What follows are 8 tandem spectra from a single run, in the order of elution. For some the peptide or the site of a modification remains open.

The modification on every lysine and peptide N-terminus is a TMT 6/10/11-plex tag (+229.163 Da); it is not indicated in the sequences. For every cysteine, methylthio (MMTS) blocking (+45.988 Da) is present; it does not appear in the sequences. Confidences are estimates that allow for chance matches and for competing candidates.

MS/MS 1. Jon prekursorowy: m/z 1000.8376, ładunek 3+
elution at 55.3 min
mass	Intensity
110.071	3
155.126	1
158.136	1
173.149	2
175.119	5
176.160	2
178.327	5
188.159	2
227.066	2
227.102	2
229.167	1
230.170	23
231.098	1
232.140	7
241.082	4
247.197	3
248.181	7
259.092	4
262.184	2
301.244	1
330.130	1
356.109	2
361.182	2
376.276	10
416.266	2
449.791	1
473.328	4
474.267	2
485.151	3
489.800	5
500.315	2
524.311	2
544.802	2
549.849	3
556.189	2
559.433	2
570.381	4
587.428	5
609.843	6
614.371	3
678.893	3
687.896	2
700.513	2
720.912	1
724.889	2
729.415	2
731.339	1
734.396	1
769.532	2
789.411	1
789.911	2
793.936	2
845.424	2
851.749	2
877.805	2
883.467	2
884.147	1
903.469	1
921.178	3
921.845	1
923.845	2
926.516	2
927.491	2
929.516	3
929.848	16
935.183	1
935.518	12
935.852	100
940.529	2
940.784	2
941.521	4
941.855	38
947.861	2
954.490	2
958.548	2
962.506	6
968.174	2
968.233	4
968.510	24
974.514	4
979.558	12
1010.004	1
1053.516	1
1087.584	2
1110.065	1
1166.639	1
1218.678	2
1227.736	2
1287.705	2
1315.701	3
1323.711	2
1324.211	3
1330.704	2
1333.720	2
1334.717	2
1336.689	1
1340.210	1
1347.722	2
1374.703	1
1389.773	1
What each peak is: 175.119 = y1, 232.140 = y2, 361.182 = y3, 474.267 = y4, 416.266 = y5²⁺, 489.800 = y6²⁺, 587.428 = b1, 700.513 = b2, 524.311 = y7-H3PO4²⁺, 1218.678 = y9-H3PO4, 609.843 = y9-H3PO4²⁺, 1347.722 = y10-H3PO4, 724.889 = y11-H3PO4²⁺, 789.411 = y12-H3PO4²⁺, 903.469 = y14-H3PO4²⁺, 769.532 = b3-H3PO4, 449.791 = b4-H3PO4²⁺, 500.315 = b5-H3PO4²⁺, 549.849 = b6-H3PO4²⁺, 1227.736 = b7-H3PO4, 614.371 = b7-H3PO4²⁺, 678.893 = b8-H3PO4²⁺, 729.415 = b9-H3PO4²⁺, 793.936 = b10-H3PO4²⁺, 559.433 = a1, 968.174 = prec-H3PO4³⁺, 230.170 = intact tag, 789.911 = y12-H3PO4²⁺ iso1
Putative peptide: KLS[Phospho]ETVEETEGNS[Phospho]FKLEGR (good)
Mods: phosphorylation on S3 and phosphorylation on S13; Monoisotopic mass: 2999.4862 Da; Mass error: +1.6 ppm; Cleavages seen: 8 of 18; Observed mass: 2999.491 Da

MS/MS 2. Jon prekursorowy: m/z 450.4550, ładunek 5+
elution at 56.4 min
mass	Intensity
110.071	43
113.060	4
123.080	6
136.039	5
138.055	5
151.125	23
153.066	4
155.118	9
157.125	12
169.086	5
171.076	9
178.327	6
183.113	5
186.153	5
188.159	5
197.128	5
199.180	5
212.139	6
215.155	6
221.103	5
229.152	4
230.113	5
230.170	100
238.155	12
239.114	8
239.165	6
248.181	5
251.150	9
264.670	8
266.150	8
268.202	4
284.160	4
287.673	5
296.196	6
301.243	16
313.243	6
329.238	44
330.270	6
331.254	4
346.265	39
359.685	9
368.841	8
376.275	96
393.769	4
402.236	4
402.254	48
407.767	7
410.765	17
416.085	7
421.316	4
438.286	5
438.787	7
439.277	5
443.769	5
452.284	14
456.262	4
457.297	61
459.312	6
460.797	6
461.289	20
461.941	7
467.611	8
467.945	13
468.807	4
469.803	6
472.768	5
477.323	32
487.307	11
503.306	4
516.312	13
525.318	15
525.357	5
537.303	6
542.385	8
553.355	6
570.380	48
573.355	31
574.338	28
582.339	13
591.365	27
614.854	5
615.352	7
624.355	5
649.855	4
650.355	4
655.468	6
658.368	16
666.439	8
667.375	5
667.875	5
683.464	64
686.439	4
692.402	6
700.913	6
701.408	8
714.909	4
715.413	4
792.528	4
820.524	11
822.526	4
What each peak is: 376.275 = y1, 477.323 = y2, 239.165 = y2²⁺, 591.365 = y3, 329.238 = b1, 457.297 = b2, 570.380 = b3, 683.464 = b4, 820.524 = b5, 410.765 = b5²⁺, 461.289 = b6²⁺, 525.318 = b7²⁺, 582.339 = b8²⁺, 459.312 = y2-H2O, 573.355 = y3-H2O, 574.338 = y3-NH3, 287.673 = y3-NH3²⁺, 686.439 = y4-H2O, 615.352 = y9-H3PO4²⁺, 553.355 = b3-NH3, 666.439 = b4-NH3, 402.254 = b5-NH3²⁺, 452.284 = b6-H2O²⁺, 516.312 = b7-H2O²⁺, 624.355 = b9-NH3²⁺, 667.375 = b10-H3PO4²⁺, 301.243 = a1, 542.385 = a3, 655.468 = a4, 792.528 = a5, 221.103 = HT-H2O internal, 230.113 = TQ internal, 239.114 = HT internal, 251.150 = LH internal, 110.071 = imm H, 230.170 = intact tag, 667.875 = b10-H3PO4²⁺ iso1
Putative peptide: VQLLHTQNTS[Phospho]LINTK (fair); alternatively VQLLHTQNT[Phospho]SLINTK (speculative); alternatively VQLLHT[Phospho]QNTSLINTK (speculative)
The doubt is over which residue is modified.
Observed mass: 2247.239 Da

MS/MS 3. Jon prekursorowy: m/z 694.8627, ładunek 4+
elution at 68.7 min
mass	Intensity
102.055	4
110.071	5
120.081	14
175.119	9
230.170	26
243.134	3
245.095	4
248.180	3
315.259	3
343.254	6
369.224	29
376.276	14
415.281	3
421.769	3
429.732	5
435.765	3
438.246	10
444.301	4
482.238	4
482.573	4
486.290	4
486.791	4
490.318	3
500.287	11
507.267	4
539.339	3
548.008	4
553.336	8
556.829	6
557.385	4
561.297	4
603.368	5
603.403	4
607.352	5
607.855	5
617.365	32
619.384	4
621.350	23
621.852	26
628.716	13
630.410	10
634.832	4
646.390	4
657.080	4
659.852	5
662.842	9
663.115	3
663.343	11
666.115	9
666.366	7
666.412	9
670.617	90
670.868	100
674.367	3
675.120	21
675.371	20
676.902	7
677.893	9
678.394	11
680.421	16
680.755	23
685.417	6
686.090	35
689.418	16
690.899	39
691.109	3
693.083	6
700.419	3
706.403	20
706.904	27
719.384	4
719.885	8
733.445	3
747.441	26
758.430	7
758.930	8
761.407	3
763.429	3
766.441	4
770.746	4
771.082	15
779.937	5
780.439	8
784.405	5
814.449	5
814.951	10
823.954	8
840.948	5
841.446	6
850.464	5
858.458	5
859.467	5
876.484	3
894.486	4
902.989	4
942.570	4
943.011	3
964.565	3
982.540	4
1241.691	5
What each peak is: 175.119 = y1, 369.224 = y3, 343.254 = b1, 435.765 = b5²⁺, 500.287 = b6²⁺, 556.829 = b7²⁺, 1241.691 = b8, 621.350 = b8²⁺, 677.893 = b9²⁺, 706.403 = b10²⁺, 779.937 = b11²⁺, 438.246 = y4-H3PO4, 662.842 = y13-H3PO4²⁺, 719.384 = y14-H3PO4²⁺, 982.540 = b6-NH3, 814.449 = b12-H2O²⁺, 850.464 = b13-NH3²⁺, 315.259 = a1, 102.055 = imm E, 120.081 = imm F, 230.170 = intact tag, 621.852 = b8²⁺ iso1, 663.343 = y13-H3PO4²⁺ iso1, 678.394 = b9²⁺ iso1, 706.904 = b10²⁺ iso1, 780.439 = b11²⁺ iso1
Putative peptide: LRLEEELELGFSASPPSRS[Phospho]PPR (good); alternatively LRLEEELELGFSASPPS[Phospho]RSPPR (speculative)
The doubt is over which residue is modified.
Mods: phosphorylation on S19; Monoisotopic mass: 2775.4159 Da; Mass error: +2.1 ppm; Cleavages seen: 10 of 21; Observed mass: 2775.422 Da

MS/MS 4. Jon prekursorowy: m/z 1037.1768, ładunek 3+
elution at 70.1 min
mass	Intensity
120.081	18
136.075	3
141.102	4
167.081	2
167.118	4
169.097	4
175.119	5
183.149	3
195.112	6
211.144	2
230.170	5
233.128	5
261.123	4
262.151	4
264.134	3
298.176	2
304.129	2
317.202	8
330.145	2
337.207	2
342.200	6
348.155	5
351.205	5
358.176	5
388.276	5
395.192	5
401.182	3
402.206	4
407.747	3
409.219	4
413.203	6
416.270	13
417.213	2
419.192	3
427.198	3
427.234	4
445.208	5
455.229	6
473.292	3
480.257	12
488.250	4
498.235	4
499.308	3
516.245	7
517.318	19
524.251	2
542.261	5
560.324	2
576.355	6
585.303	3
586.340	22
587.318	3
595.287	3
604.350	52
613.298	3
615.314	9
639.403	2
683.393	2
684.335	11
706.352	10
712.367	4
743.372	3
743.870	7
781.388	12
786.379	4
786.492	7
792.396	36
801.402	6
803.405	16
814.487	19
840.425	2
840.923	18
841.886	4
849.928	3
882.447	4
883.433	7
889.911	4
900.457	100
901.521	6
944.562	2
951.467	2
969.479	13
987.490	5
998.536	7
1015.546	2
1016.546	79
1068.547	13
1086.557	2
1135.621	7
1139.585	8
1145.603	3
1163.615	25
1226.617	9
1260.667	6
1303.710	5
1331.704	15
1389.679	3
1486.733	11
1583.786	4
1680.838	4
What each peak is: 175.119 = y1, 262.151 = y2, 409.219 = y3, 480.257 = y4, 706.352 = y6, 803.405 = y7, 402.206 = y7²⁺, 900.457 = y8, 889.911 = y16²⁺, 317.202 = b1, 416.270 = b2, 517.318 = b3, 604.350 = b4, 814.487 = b6, 901.521 = b7, 1016.546 = b8, 1163.615 = b9, 1260.667 = b10, 1331.704 = b11, 786.379 = y7-NH3, 882.447 = y8-H2O, 883.433 = y8-NH3, 969.479 = y9-H3PO4, 1068.547 = y10-H3PO4, 1139.585 = y11-H3PO4, 1226.617 = y12-H3PO4, 1389.679 = y13-H3PO4, 1486.733 = y14-H3PO4, 743.870 = y14-H3PO4²⁺, 1583.786 = y15-H3PO4, 792.396 = y15-H3PO4²⁺, 1680.838 = y16-H3PO4, 840.923 = y16-H3PO4²⁺, 499.308 = b3-H2O, 586.340 = b4-H2O, 683.393 = b5-H2O, 998.536 = b8-H2O, 1145.603 = b9-H2O, 388.276 = a2, 576.355 = a4, 786.492 = a6, 1135.621 = a9, 1303.710 = a11, 141.102 = PA-CO internal, 167.118 = PP-CO internal, 169.097 = PA internal, 183.149 = PI-CO internal, 195.112 = PP internal, 211.144 = PI internal, 233.128 = PY-CO internal, 261.123 = PY internal, 298.176 = SPI internal, 330.145 = PYS-H2O internal, 348.155 = PYS internal, 358.176 = PPY internal, 395.192 = PPEA internal, 413.203 = PISD internal, 419.192 = PYSA internal, 445.208 = PPYS internal, 455.229 = PPPY internal, 516.245 = PPYSA internal, 542.261 = PPPYS internal, 613.298 = PPPYSA internal, 615.314 = PPYSAV internal, 120.081 = imm F, 136.075 = imm Y, 230.170 = intact tag
Putative peptide: SVTSPISDFPAPPPYSAVS[Phospho]PPPEAFSR (good)
Mods: phosphorylation on S19; Monoisotopic mass: 3108.5048 Da; Mass error: +1.2 ppm; Cleavages seen: 17 of 26; Observed mass: 3108.509 Da

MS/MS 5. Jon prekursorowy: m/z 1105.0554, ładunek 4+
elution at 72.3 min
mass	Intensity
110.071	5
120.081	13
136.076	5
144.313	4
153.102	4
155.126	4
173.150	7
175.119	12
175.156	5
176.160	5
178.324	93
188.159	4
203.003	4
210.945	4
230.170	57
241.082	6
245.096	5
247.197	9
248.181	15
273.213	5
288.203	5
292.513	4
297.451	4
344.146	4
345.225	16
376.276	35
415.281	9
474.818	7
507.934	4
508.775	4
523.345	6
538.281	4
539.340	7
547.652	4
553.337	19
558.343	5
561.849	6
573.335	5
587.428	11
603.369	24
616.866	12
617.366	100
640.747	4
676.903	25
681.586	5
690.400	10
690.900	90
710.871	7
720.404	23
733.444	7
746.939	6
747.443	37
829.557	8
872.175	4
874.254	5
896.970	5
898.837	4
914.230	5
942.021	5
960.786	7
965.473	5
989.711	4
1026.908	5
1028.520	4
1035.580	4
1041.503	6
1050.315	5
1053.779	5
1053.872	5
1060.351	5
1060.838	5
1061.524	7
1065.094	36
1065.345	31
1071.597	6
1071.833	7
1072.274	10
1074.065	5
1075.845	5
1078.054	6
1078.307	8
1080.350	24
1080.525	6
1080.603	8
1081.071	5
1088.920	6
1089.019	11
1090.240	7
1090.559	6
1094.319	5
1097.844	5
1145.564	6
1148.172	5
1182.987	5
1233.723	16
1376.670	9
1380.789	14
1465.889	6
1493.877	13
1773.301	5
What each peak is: 175.119 = y1, 288.203 = y2, 345.225 = y3, 573.335 = y5, 720.404 = y6, 587.428 = b1, 829.557 = b3, 415.281 = b3²⁺, 553.337 = b5²⁺, 1233.723 = b6, 617.366 = b6²⁺, 1380.789 = b7, 690.900 = b7²⁺, 1493.877 = b8, 747.443 = b8²⁺, 1465.889 = a8, 120.081 = imm F, 136.076 = imm Y, 230.170 = intact tag
Putative peptide: KIEFEQFLPM[Oxidation]MQAISNNKDQGGY[Phospho]EDFVEGLR (fair); alternatively KIEFEQFLPMM[Oxidation]QAIS[Phospho]NNKDQGGYEDFVEGLR (speculative); alternatively KIEFEQFLPM[Oxidation]MQAIS[Phospho]NNKDQGGYEDFVEGLR (speculative)
The doubt is over which residue is modified.
Observed mass: 4416.192 Da

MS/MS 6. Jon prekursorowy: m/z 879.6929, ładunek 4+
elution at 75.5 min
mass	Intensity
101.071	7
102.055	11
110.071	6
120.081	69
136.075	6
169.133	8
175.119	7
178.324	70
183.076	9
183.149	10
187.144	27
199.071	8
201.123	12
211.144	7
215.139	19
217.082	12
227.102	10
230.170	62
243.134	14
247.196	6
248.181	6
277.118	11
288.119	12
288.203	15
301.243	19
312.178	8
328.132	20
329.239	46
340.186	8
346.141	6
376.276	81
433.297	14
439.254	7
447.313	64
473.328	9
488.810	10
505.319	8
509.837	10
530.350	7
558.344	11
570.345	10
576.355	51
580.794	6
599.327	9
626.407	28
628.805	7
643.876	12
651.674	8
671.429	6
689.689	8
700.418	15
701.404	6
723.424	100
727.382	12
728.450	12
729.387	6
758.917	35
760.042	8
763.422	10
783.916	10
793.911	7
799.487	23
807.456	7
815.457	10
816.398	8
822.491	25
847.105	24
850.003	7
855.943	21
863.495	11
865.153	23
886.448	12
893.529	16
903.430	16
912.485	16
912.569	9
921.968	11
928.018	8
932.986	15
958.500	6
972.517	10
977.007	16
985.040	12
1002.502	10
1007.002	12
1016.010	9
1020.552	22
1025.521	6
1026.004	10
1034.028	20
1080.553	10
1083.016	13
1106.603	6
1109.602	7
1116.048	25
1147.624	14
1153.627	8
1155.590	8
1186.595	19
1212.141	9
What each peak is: 376.276 = y1, 447.313 = y2, 576.355 = y3, 723.424 = y4, 822.491 = y5, 893.529 = y6, 1109.602 = y8, 329.239 = b1, 626.407 = b4, 488.810 = b7²⁺, 1026.004 = b17²⁺, 1083.016 = b18²⁺, 558.344 = y3-H2O, 643.876 = b11-H3PO4²⁺, 700.418 = b12-H3PO4²⁺, 783.916 = b13-H3PO4²⁺, 855.943 = b15-H3PO4²⁺, 912.485 = b16-H3PO4²⁺, 977.007 = b17-H3PO4²⁺, 1034.028 = b18-H3PO4²⁺, 301.243 = a1, 199.071 = ES-H2O internal, 201.123 = TV internal, 215.139 = IE-CO internal, 217.082 = ES internal, 243.134 = IE internal, 277.118 = FE internal, 288.119 = SEA internal, 102.055 = imm E, 120.081 = imm F, 230.170 = intact tag
Putative peptide: VPTVPPRPGSS[Phospho]LS[Phospho]GSIENLESEAVFEAK (tentative); alternatively VPTVPPRPGS[Phospho]SLS[Phospho]GSIENLESEAVFEAK (speculative); alternatively VPTVPPRPGSS[Phospho]LSGS[Phospho]IENLESEAVFEAK (speculative); alternatively VPTVPPRPGS[Phospho]SLSGS[Phospho]IENLESEAVFEAK (speculative)
The doubt is over which residue is modified.
Observed mass: 3514.742 Da

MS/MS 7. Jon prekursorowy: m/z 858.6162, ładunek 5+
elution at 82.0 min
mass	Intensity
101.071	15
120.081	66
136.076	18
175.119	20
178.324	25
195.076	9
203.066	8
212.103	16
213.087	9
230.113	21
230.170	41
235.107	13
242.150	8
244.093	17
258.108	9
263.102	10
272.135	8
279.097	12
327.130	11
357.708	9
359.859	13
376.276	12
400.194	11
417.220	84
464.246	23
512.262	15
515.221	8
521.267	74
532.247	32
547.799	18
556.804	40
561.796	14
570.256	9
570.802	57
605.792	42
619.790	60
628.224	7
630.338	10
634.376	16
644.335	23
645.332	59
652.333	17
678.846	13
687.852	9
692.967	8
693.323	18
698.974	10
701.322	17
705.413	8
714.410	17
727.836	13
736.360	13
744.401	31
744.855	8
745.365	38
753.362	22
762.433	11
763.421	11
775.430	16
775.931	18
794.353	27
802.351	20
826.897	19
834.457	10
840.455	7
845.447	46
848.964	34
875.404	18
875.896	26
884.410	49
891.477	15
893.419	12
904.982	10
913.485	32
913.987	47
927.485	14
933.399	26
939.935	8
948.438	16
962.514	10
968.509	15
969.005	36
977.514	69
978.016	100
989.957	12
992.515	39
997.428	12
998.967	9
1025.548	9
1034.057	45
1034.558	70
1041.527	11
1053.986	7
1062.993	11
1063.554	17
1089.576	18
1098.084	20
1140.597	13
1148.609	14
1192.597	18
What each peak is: 175.119 = y1, 417.220 = y3, 532.247 = y4, 645.332 = y5, 744.401 = y6, 845.447 = y7, 992.515 = y8, 1063.554 = y9, 1192.597 = y10, 775.430 = y11²⁺, 848.964 = y12²⁺, 913.485 = y13²⁺, 977.514 = y14²⁺, 1034.057 = y15²⁺, 1098.084 = y16²⁺, 1148.609 = y17²⁺, 714.410 = b5, 357.708 = b5²⁺, 570.256 = b9²⁺, 619.790 = b10²⁺, 693.323 = b11²⁺, 875.896 = b14²⁺, 272.135 = y2-NH3, 400.194 = y3-NH3, 515.221 = y4-NH3, 968.509 = y14-H2O²⁺, 969.005 = y14-NH3²⁺, 1025.548 = y15-NH3²⁺, 1089.576 = y16-NH3²⁺, 840.455 = b7-H3PO4, 927.485 = b8-H3PO4, 464.246 = b8-H3PO4²⁺, 1041.527 = b9-H3PO4, 521.267 = b9-H3PO4²⁺, 1140.597 = b10-H3PO4, 570.802 = b10-H3PO4²⁺, 644.335 = b11-H3PO4²⁺, 687.852 = b12-H3PO4²⁺, 727.836 = b12-H2O²⁺, 998.967 = b17-H3PO4²⁺, 1062.993 = b18-H3PO4²⁺, 212.103 = QT-H2O internal, 230.113 = QT internal, 235.107 = FS internal, 242.150 = QI internal, 244.093 = DQ internal, 258.108 = QE internal, 263.102 = FD internal, 634.376 = EFK internal, 705.413 = FKEA internal, 762.433 = QEFK internal, 763.421 = EFKE internal, 101.071 = imm Q, 120.081 = imm F, 230.170 = intact tag, 775.931 = y11²⁺ iso1, 913.987 = y13²⁺ iso1, 978.016 = y14²⁺ iso1, 1034.558 = y15²⁺ iso1
Putative peptide: RAGAEGS[Phospho]SNVFSMFDQTQIQEFKEAFTVIDQNR (tentative); alternatively RAGAEGSS[Phospho]NVFSMFDQTQIQEFKEAFTVIDQNR (tentative)
The doubt is over which residue is modified.
Observed mass: 4288.045 Da

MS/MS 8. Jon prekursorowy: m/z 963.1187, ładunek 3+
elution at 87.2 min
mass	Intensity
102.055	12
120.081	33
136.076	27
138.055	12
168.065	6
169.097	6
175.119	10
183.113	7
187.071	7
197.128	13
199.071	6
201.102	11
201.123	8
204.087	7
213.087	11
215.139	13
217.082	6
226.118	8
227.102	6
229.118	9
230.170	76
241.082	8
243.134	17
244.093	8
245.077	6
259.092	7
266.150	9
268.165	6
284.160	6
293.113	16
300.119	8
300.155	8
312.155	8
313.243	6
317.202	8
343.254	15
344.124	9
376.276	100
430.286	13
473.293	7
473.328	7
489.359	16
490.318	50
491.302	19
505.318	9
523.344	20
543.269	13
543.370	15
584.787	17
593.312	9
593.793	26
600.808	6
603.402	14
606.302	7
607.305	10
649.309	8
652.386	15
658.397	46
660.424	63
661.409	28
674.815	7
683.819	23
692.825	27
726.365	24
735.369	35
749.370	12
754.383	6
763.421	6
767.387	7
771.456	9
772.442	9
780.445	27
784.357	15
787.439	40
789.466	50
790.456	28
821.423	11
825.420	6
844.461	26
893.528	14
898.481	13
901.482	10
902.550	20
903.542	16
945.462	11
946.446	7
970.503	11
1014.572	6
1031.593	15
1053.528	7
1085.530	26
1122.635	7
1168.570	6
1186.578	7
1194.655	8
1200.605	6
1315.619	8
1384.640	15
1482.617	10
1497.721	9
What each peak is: 376.276 = y1, 490.318 = y2, 603.402 = y3, 660.424 = y4, 789.466 = y5, 902.550 = y6, 1031.593 = y7, 1194.655 = y8, 343.254 = b1, 430.286 = b2, 543.370 = b3, 658.397 = b4, 787.439 = b5, 844.461 = b6, 901.482 = b7, 473.293 = y2-NH3, 771.456 = y5-H2O, 772.442 = y5-NH3, 1014.572 = y7-NH3, 970.503 = b8-H3PO4, 1085.530 = b9-H3PO4, 1186.578 = b10-H3PO4, 1315.619 = b11-H3PO4, 1482.617 = b12-H3PO4, 244.093 = EGG internal, 300.155 = IEG internal, 102.055 = imm E, 136.076 = imm Y, 230.170 = intact tag
Putative peptide: LSLDEGGS[Phospho]DTES[Phospho]LYEIEGLNK (good)
Mods: phosphorylation on S8 and phosphorylation on S12; Monoisotopic mass: 2886.3230 Da; Mass error: +3.9 ppm; Cleavages seen: 15 of 20; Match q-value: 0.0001; Observed mass: 2886.334 Da

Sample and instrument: Sample: Mus musculus. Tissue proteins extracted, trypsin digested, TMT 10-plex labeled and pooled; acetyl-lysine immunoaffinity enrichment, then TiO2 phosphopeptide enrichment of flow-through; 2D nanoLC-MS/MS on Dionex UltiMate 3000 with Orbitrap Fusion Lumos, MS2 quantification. Experimental condition: strain: C57BL/6J; material: quadriceps muscle; extract: TiO2 phosphopeptide enrichment (acetyl-lysine flow-through); sex: male; mixed groups: young, aged, aged + Corylin, pooled reference. Protein digestion was performed with trypsin. Measured on Orbitrap Fusion Lumos.